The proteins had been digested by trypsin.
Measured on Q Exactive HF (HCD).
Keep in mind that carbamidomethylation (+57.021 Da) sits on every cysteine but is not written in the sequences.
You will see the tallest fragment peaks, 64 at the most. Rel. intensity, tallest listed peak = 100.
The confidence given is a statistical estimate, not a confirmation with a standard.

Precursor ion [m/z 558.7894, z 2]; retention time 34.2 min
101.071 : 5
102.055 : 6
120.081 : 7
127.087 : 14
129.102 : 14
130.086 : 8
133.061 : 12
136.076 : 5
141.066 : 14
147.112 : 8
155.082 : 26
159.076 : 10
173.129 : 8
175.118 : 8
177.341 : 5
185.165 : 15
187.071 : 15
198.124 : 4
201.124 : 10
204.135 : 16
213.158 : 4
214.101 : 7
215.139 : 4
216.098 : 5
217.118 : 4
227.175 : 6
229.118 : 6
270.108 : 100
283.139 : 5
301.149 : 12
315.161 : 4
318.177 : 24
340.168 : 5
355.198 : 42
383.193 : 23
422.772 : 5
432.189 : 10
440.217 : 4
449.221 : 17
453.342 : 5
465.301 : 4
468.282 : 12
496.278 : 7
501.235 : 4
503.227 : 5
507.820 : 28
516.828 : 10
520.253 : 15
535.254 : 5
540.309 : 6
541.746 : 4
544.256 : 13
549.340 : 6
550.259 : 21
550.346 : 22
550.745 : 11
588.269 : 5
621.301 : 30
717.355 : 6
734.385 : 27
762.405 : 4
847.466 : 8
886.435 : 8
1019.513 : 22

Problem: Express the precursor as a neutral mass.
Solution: Evaluating 2 × (m/z − 1.00728) gives 1115.564 Da.

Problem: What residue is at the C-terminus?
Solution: Lysine [K].

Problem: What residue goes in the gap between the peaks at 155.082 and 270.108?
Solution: Gap 115.026: aspartate (D), residue mass 115.027.

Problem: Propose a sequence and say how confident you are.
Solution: PGDILTAMNGK
Est. probability: 99%
Other contenders: none in contention

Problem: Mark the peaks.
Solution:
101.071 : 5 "?"
102.055 : 6 "?"
120.081 : 7 "?"
127.087 : 14 "a2"
129.102 : 14 "y1-18"
130.086 : 8 "y1-17"
133.061 : 12 "?"
136.076 : 5 "?"
141.066 : 14 "?"
147.112 : 8 "y1"
155.082 : 26 "b2"
159.076 : 10 "?"
173.129 : 8 "?"
175.118 : 8 "?"
177.341 : 5 "?"
185.165 : 15 "?"
187.071 : 15 "?"
198.124 : 4 "?"
201.124 : 10 "DI-28 internal"
204.135 : 16 "y2"
213.158 : 4 "?"
214.101 : 7 "?"
215.139 : 4 "LT internal"
216.098 : 5 "?"
217.118 : 4 "?"
227.175 : 6 "IL internal"
229.118 : 6 "DI internal"
270.108 : 100 "b3"
283.139 : 5 "?"
301.149 : 12 "y3-17"
315.161 : 4 "?"
318.177 : 24 "y3"
340.168 : 5 "?"
355.198 : 42 "a4"
383.193 : 23 "b4"
422.772 : 5 "?"
432.189 : 10 "y4-17"
440.217 : 4 "?"
449.221 : 17 "y4"
453.342 : 5 "?"
465.301 : 4 "?"
468.282 : 12 "a5"
496.278 : 7 "b5"
501.235 : 4 "?"
503.227 : 5 "y5-17"
507.820 : 28 "?"
516.828 : 10 "?"
520.253 : 15 "y5"
535.254 : 5 "?"
540.309 : 6 "?"
541.746 : 4 "?"
544.256 : 13 "?"
549.340 : 6 "?"
550.259 : 21 "?"
550.346 : 22 "?"
550.745 : 11 "?"
588.269 : 5 "?"
621.301 : 30 "y6"
717.355 : 6 "y7-17"
734.385 : 27 "y7"
762.405 : 4 "?"
847.466 : 8 "y8"
886.435 : 8 "?"
1019.513 : 22 "y10"

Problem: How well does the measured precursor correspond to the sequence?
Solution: The theoretical m/z is 558.7895, which gives an error of -0.2 ppm.